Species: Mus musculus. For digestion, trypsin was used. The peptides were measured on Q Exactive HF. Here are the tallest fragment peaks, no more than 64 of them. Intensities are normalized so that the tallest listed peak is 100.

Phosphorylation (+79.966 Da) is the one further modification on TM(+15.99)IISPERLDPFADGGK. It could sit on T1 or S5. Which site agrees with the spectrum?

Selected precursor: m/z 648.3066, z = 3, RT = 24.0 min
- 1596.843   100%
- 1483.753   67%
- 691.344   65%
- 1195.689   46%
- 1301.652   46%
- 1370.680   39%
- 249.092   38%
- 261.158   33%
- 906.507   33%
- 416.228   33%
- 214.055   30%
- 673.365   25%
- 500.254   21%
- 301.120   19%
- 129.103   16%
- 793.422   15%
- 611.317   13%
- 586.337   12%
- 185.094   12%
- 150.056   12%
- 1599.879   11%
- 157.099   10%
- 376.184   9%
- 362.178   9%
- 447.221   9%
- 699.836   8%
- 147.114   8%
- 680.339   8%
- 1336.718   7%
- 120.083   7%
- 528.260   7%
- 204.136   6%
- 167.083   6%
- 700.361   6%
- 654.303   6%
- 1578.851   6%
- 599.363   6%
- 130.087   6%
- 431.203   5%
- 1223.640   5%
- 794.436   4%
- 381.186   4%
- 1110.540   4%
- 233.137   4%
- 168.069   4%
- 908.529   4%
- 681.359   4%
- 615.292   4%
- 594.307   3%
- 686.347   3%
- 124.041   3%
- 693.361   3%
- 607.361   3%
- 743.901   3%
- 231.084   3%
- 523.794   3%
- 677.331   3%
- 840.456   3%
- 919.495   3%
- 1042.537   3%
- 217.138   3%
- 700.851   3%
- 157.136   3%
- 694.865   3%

It sits on S5: TM(+15.99)IIS(+79.97)PERLDPFADGGK. On the basis of b2 at 249.092 and b3 at 362.178, the site that fits is S5, not T1.

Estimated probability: 0.99
Marked peaks: y1 at 147.114, y2 at 204.136, y3 at 261.158, y4 at 376.184, y5 at 447.221, y7 at 691.344, y12 at 1301.652, b2 at 249.092, b3 at 362.178, y1-H2O at 129.103, y1-NH3 at 130.087, y13-H3PO4 at 1370.680, y14-H3PO4 at 1483.753, y15-H3PO4 at 1596.843, b2-CH4SO at 185.094, b2-H2O at 231.084, internal PERLD at 611.317, immonium F at 120.083